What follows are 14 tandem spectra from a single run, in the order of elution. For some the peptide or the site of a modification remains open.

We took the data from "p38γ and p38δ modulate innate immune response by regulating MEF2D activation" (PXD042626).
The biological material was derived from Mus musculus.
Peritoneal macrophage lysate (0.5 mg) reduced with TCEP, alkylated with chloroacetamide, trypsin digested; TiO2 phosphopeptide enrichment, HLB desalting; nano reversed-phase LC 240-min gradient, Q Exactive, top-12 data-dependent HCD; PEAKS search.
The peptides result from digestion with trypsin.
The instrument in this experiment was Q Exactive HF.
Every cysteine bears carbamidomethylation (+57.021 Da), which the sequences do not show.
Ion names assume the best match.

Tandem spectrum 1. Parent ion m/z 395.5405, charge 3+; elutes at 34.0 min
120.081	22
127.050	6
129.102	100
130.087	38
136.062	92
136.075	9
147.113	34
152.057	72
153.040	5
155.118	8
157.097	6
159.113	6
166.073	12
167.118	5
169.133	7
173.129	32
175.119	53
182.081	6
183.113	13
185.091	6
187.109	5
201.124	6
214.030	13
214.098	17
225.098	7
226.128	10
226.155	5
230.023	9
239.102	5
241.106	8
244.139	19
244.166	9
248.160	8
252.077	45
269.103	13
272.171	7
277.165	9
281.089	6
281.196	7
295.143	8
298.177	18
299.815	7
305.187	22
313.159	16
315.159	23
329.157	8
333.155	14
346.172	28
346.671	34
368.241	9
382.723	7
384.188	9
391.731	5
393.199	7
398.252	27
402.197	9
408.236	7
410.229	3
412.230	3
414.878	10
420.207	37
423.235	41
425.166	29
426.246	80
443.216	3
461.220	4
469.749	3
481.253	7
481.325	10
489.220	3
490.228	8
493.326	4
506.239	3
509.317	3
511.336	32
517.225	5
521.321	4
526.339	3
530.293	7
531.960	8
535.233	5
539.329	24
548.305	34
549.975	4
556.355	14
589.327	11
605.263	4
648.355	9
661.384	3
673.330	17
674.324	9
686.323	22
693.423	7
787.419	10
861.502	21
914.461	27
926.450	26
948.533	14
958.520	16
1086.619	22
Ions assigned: 129.102 (y1-H2O); 426.246 (b4-H3PO4); 130.087 (y1-NH3); 420.207 (y4); 548.305 (y5); 147.113 (y1); 539.329 (b5-H3PO4); 305.187 (y3); 244.139 (b2); 313.159 (b3-H3PO4); 226.128 (b2-H2O); 402.197 (y4-H2O); 248.160 (y2); 530.293 (y5-H2O); 391.731 (b7-H3PO4^2+); 661.384 (y6); 506.239 (y9-NH3^2+)
Peptide call: RSS(+79.97)IIKDGTK
Assignment confidence: 85%
Lower-ranked matches: RS(+79.97)SIIKDGTK (15%)
Too few site-determining ions to place the modification firmly.
Molecular formula: C46H86N15O19P
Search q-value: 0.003
Taxon: Mus musculus
Precursor neutral mass: 1183.600 Da

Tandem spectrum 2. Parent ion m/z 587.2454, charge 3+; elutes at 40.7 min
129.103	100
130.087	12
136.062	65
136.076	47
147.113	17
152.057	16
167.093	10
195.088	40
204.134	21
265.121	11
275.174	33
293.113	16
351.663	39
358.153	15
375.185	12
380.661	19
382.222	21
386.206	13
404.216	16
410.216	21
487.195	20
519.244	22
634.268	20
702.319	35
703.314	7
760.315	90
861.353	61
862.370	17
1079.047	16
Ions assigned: 129.103 (y1-H2O); 760.315 (y8-H3PO4); 861.353 (y9-H3PO4); 136.076 (imm(Y)); 195.088 (internal-GH); 351.663 (b6^2+); 702.319 (b6); 275.174 (y3); 519.244 (y5); 382.222 (a4); 410.216 (b4); 204.134 (y2); 487.195 (internal-GHYE); 634.268 (y6); 380.661 (y8-H3PO4^2+); 147.113 (y1); 404.216 (y4); 293.113 (internal-YE); 358.153 (internal-GHY); 386.206 (y4-H2O); 130.087 (y1-NH3); 265.121 (internal-YE-CO); 167.093 (internal-GH-CO)
Peptide call: SKGHYEVTGS(+79.97)DDEAGK
Assignment confidence: 98%
Molecular formula: C69H107N20O32P
Taxon: Mus musculus
Precursor neutral mass: 1758.714 Da

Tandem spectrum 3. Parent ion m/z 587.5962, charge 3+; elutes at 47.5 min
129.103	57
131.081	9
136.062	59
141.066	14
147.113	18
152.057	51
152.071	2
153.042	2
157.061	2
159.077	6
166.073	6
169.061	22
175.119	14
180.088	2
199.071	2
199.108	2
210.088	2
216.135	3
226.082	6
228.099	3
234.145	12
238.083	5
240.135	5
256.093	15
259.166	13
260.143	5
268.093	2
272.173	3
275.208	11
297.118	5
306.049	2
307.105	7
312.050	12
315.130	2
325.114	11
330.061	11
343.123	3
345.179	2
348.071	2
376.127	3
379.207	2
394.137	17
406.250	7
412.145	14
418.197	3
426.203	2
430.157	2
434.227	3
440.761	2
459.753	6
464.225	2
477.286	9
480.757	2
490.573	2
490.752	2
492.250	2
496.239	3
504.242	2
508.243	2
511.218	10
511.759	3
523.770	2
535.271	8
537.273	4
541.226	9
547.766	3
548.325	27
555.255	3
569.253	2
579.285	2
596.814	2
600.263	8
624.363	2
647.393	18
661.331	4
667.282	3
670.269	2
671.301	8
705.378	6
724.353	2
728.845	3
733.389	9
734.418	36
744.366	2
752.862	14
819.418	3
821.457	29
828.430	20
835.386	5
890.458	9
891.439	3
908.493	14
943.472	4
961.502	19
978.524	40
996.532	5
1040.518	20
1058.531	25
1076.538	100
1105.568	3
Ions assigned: 129.103 (y1-H2O); 147.113 (y1); 752.862 (y16-H3PO4^2+); 141.066 (b2-H2O); 234.145 (y2); 131.081 (a2); 890.458 (y9); 535.271 (y5); 705.378 (y7); 159.077 (b2); 661.331 (y13^2+); 819.418 (y8); 434.227 (y4); 1105.568 (y11); 216.135 (y2-H2O); 724.353 (y15-H3PO4^2+); 596.814 (y12^2+); 345.179 (y3-H2O)
Peptide call: GTGGS(+79.97)ESSKANGLTAESK
Assignment confidence: 85%
Molecular formula: C66H114N21O33P
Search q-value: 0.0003
Precursor neutral mass: 1759.767 Da

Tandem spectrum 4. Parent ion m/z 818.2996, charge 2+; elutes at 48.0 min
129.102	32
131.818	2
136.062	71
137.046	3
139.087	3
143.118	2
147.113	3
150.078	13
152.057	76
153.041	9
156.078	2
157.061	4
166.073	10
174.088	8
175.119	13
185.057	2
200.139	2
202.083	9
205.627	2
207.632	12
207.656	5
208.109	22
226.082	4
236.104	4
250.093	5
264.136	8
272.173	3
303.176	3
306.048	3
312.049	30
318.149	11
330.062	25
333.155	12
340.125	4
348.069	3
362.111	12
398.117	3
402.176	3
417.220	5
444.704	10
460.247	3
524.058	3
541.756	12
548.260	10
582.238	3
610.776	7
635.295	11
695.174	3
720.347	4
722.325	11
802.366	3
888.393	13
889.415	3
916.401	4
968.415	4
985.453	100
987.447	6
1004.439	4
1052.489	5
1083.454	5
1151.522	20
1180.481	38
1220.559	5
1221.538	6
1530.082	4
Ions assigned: 985.453 (y9-H3PO4); 1180.481 (y10); 175.119 (y1); 888.393 (y8-H3PO4); 541.756 (y10-H3PO4^2+); 362.111 (internal-S(+79.97)PP); 722.325 (y6); 635.295 (y5); 548.260 (y4); 444.704 (y8-H3PO4^2+); 202.083 (b2); 174.088 (a2); 417.220 (y3); 582.238 (y10-NH3^2+); 303.176 (y2); 185.057 (b2-NH3)
Peptide call: NSSS(+79.97)PPS(+79.97)PSSMNQR
Assignment confidence: 70%
Lower-ranked matches: NSS(+79.97)SPPS(+79.97)PSSMNQR (25%)
Too few site-determining ions to place the modification firmly.
Taxon: Mus musculus
Precursor neutral mass: 1634.585 Da

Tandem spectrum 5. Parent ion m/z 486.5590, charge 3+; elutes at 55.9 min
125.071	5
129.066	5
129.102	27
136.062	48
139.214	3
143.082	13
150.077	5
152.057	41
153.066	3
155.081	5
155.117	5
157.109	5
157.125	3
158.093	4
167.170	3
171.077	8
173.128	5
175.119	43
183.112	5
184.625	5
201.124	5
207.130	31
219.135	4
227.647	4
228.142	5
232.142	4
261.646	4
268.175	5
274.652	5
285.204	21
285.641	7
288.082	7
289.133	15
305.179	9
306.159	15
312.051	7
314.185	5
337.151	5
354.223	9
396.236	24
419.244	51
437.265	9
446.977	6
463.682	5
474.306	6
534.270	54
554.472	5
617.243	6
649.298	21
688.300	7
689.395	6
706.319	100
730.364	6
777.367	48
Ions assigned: 706.319 (y6); 534.270 (y4); 419.244 (y3); 175.119 (y1); 285.204 (b2); 649.298 (y5); 289.133 (y2-NH3); 306.159 (y2); 354.223 (b3-H3PO4); 288.082 (internal-GDD); 228.142 (b4-H3PO4^2+); 157.109 (y1-H2O); 129.066 (internal-AG); 268.175 (b2-NH3); 158.093 (y1-NH3)
Peptide call: RKS(+79.97)TQAGDDLMR
Assignment confidence: 80%
Lower-ranked matches: RKST(+79.97)QAGDDLMR (15%)
Too few site-determining ions to place the modification firmly.
Taxon: Mus musculus
Precursor neutral mass: 1456.655 Da

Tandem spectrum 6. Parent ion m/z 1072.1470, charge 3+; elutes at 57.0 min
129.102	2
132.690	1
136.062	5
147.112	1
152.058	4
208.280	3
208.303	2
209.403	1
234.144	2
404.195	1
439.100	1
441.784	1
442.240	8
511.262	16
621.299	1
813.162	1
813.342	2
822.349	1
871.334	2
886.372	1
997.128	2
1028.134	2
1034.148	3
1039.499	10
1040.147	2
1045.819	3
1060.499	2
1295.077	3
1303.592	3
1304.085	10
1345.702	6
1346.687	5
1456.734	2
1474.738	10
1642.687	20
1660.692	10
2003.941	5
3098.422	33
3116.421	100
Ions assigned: 1642.687 (b15-H3PO4); 511.262 (b5-H3PO4); 1474.738 (y14); 442.240 (b4); 1345.702 (y13); 2003.941 (y18); 1303.592 (y24^2+); 1295.077 (y24-NH3^2+); 1456.734 (y14-H2O); 234.144 (y2); 129.102 (y1-H2O); 147.112 (y1); 886.372 (b16-H3PO4^2+)
Peptide call: GLRDS(+79.97)PSSSEDREEDEPSSRPVTSQTASK
Assignment confidence: 90%
Molecular formula: C124H205N40O58P
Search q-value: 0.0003
Taxon: Mus musculus
Precursor neutral mass: 3213.419 Da

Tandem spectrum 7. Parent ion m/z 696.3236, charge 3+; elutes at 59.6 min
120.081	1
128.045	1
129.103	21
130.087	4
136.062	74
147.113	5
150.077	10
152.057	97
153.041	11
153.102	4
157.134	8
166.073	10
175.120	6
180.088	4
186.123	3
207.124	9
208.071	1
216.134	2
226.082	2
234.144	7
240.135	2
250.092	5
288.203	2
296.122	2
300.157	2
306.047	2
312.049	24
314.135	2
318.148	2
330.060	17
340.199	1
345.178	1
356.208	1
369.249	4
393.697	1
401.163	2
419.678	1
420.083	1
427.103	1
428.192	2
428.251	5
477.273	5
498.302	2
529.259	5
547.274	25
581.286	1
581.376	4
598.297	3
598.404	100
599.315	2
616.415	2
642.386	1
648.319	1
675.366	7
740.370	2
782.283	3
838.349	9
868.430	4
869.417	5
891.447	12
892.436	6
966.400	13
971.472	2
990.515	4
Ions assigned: 547.274 (y5); 129.103 (y1-H2O); 966.400 (b8); 891.447 (y8); 838.349 (b7); 157.134 (a2); 675.366 (y6); 234.144 (y2); 529.259 (y5-H2O); 147.113 (y1); 868.430 (b8-H3PO4); 130.087 (y1-NH3); 990.515 (y9); 740.370 (b7-H3PO4); 216.134 (y2-H2O); 345.178 (y3-H2O); 419.678 (b7^2+)
Peptide call: ALSRS(+79.97)NEQMVSEKPSESK
Assignment confidence: 80%
Lower-ranked matches: ALS(+79.97)RSNEQMVSEKPSESK (10%)
Too few site-determining ions to place the modification firmly.
Taxon: Mus musculus
Precursor neutral mass: 2085.949 Da

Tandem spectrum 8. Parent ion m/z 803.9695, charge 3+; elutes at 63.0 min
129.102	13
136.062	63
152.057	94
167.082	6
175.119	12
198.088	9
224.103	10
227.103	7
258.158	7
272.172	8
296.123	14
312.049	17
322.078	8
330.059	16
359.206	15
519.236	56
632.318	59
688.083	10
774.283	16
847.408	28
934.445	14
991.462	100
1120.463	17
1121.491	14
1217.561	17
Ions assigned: 991.462 (y9); 632.318 (y5); 519.236 (y4); 847.408 (y7); 1217.561 (y11); 774.283 (b9-H3PO4); 359.206 (y3); 934.445 (y8); 175.119 (y1); 198.088 (b3-H3PO4); 322.078 (internal-PGS(+79.97)); 272.172 (y2); 227.103 (internal-PE)
Peptide call: AS(+79.97)GSGSCNAPGS(+79.97)PEGSSQLCSPR
Assignment confidence: 35%
Lower-ranked matches: ASGSGS(+79.97)CNAPGS(+79.97)PEGSSQLCSPR (35%); ASGS(+79.97)GSCNAPGS(+79.97)PEGSSQLCSPR (30%)
Too few site-determining ions to place the modification firmly.
Taxon: Mus musculus
Precursor neutral mass: 2408.887 Da

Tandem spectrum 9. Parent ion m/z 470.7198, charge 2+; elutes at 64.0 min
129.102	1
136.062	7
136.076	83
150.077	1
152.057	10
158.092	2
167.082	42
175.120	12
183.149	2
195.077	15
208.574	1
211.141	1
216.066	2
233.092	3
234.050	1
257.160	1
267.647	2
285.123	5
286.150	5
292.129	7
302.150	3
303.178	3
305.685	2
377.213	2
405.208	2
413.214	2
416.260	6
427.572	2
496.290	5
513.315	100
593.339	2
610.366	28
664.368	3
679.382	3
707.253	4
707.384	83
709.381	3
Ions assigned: 513.315 (y4); 136.076 (imm(Y)); 610.366 (y5); 175.120 (y1); 416.260 (y3); 496.290 (y4-NH3); 286.150 (y2-NH3); 303.178 (y2); 233.092 (b2-H3PO4); 679.382 (y6-H3PO4); 305.685 (y5^2+); 593.339 (y5-NH3); 158.092 (y1-NH3); 257.160 (y4^2+)
Peptide call: YS(+79.97)PPIQR
Assignment confidence: 99%
Molecular formula: C39H62N11O14P
Taxon: Mus musculus
Precursor neutral mass: 939.425 Da

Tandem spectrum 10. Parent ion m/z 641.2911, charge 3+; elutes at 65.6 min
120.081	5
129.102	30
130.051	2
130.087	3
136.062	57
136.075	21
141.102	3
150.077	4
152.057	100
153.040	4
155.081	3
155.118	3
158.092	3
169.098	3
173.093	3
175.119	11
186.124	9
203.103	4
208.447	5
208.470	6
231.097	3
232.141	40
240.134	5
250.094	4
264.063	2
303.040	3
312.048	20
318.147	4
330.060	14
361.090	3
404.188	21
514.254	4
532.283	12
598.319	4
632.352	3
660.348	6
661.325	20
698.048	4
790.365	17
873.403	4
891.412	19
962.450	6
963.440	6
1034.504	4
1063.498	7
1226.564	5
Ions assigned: 232.141 (y2); 404.188 (y4); 136.075 (imm(Y)); 661.325 (y6); 891.412 (y8); 790.365 (y7); 532.283 (y5); 175.119 (y1); 186.124 (b2); 1063.498 (y10); 962.450 (y9); 1226.564 (y11); 873.403 (y8-H2O); 1034.504 (b10-H3PO4); 598.319 (b6-H3PO4); 169.098 (b2-NH3); 158.092 (y1-NH3)
Peptide call: KGS(+79.97)ITEYTATEEKGDGR
Assignment confidence: 75%
Lower-ranked matches: KGSIT(+79.97)EYTATEEKGDGR (25%)
Too few site-determining ions to place the modification firmly.
Taxon: Mus musculus
Precursor neutral mass: 1920.851 Da

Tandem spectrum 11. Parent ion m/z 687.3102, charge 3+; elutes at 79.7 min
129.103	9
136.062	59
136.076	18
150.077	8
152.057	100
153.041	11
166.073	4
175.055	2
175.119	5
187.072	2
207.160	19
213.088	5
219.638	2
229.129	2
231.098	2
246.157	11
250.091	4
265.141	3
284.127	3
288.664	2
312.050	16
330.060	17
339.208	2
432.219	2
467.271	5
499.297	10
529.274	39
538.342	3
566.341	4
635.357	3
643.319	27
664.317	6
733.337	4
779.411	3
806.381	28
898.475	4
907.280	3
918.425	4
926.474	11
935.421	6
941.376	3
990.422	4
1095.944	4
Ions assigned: 529.274 (y5); 806.381 (y7); 643.319 (y6); 136.076 (imm(Y)); 246.157 (y2); 926.474 (b9-H3PO4); 935.421 (y8); 664.317 (b5); 467.271 (b4-H3PO4); 175.119 (y1); 733.337 (b6-H2O); 566.341 (b5-H3PO4); 284.127 (internal-PGE); 265.141 (y5^2+); 432.219 (y4); 229.129 (y2-NH3)
Peptide call: RIS(+79.97)QVSSGETEYNPGEAR
Assignment confidence: 99%
Molecular formula: C81H131N26O35P
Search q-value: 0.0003
Taxon: Mus musculus
Precursor neutral mass: 2058.909 Da

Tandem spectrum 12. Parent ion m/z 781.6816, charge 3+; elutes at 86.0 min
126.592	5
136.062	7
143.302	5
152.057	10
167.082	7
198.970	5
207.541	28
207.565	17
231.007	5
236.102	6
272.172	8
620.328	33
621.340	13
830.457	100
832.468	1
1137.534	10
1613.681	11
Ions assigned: 830.457 (y7); 620.328 (y5); 272.172 (y2)
Peptide call: MYSPS(+79.97)PSDGPASQQPLPNHPR
Assignment confidence: 20%
Lower-ranked matches: MYS(+79.97)PSPSDGPASQQPLPNHPR (20%); MYSPSPSDGPAS(+79.97)QQPLPNHPR (5%); MYSPSPS(+79.97)DGPASQQPLPNHPR (5%)
Too few site-determining ions to place the modification firmly.
Precursor neutral mass: 2342.023 Da

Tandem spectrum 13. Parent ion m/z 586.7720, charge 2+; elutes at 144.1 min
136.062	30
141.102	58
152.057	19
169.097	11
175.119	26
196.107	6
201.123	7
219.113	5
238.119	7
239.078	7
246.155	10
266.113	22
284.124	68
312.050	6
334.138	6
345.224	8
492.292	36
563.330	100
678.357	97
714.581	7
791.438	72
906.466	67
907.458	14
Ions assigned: 563.330 (y5); 678.357 (y6); 791.438 (y7); 284.124 (b3-H3PO4); 906.466 (y8); 492.292 (y4); 175.119 (y1); 169.097 (b2-H3PO4); 246.155 (y2); 345.224 (y3); 239.078 (a2); 334.138 (internal-DAF); 219.113 (internal-AF)
Peptide call: S(+79.97)VDLDAFVAR
Assignment confidence: 99%
Molecular formula: C48H78N13O19P
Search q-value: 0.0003
Taxon: Mus musculus
Precursor neutral mass: 1171.529 Da

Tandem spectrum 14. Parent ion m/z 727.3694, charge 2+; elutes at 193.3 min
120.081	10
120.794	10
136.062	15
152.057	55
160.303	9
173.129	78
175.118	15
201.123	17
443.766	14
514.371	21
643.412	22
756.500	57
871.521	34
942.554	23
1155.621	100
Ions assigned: 1155.621 (y11-H3PO4); 173.129 (a2); 756.500 (y6); 871.521 (y7); 942.554 (y8); 643.412 (y5); 514.371 (y4); 201.123 (b2); 175.118 (y1)
Peptide call: SLGS(+79.97)SADLELLLR
Assignment confidence: 50%
Lower-ranked matches: SLGSS(+79.97)ADLELLLR (45%)
Too few site-determining ions to place the modification firmly.
Taxon: Mus musculus
Precursor neutral mass: 1452.724 Da